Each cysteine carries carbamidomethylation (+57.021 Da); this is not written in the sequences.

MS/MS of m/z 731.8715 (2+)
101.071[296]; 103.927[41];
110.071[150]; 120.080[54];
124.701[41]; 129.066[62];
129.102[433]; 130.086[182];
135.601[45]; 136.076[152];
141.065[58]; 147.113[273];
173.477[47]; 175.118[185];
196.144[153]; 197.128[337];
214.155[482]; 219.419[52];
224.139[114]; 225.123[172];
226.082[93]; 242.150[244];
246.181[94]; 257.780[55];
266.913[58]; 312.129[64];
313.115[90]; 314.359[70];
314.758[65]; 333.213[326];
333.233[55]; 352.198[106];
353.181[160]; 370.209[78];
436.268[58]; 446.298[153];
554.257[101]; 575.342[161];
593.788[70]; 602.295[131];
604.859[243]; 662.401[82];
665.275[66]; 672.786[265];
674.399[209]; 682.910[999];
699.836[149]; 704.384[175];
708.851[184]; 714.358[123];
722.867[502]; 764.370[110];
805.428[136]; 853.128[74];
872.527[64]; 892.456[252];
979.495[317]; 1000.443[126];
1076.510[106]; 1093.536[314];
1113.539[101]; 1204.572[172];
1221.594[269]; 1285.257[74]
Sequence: QLQNSSTEELSVK (0.75)
Observed mass: 1461.728 Da
Fragment annotation:
101.071[296] a1; 103.927[41] ?;
110.071[150] ?; 120.080[54] ?;
124.701[41] ?; 129.066[62] ?;
129.102[433] y1-H2O; 130.086[182] y1-NH3;
135.601[45] ?; 136.076[152] ?;
141.065[58] ?; 147.113[273] y1;
173.477[47] ?; 175.118[185] ?;
196.144[153] ?; 197.128[337] ?;
214.155[482] a2; 219.419[52] ?;
224.139[114] b2-H2O; 225.123[172] b2-NH3;
226.082[93] ?; 242.150[244] b2;
246.181[94] y2; 257.780[55] ?;
266.913[58] ?; 312.129[64] ?;
313.115[90] ?; 314.359[70] ?;
314.758[65] ?; 333.213[326] y3;
333.233[55] ?; 352.198[106] b3-H2O;
353.181[160] b3-NH3; 370.209[78] b3;
436.268[58] ?; 446.298[153] y4;
554.257[101] b5-NH3; 575.342[161] y5;
593.788[70] ?; 602.295[131] y11-H2O++;
604.859[243] ?; 662.401[82] ?;
665.275[66] ?; 672.786[265] ?;
674.399[209] ?; 682.910[999] ?;
699.836[149] ?; 704.384[175] y6;
708.851[184] ?; 714.358[123] ?;
722.867[502] parent-H2O++; 764.370[110] ?;
805.428[136] y7; 853.128[74] ?;
872.527[64] ?; 892.456[252] y8;
979.495[317] y9; 1000.443[126] ?;
1076.510[106] y10-NH3; 1093.536[314] y10;
1113.539[101] ?; 1204.572[172] y11-NH3;
1221.594[269] y11; 1285.257[74] ?

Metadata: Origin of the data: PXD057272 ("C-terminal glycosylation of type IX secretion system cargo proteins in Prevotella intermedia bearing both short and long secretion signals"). Source species: Prevotella intermedia ATCC 25611 = DSM 20706. Experimental condition: strain: ATCC 25611; medium: brain-heart infusion and tryptic soy broth with hemin, vitamin K and cysteine; time: 24 h growth. The digesting enzyme was trypsin. For these measurements the instrument was Orbitrap Fusion Lumos.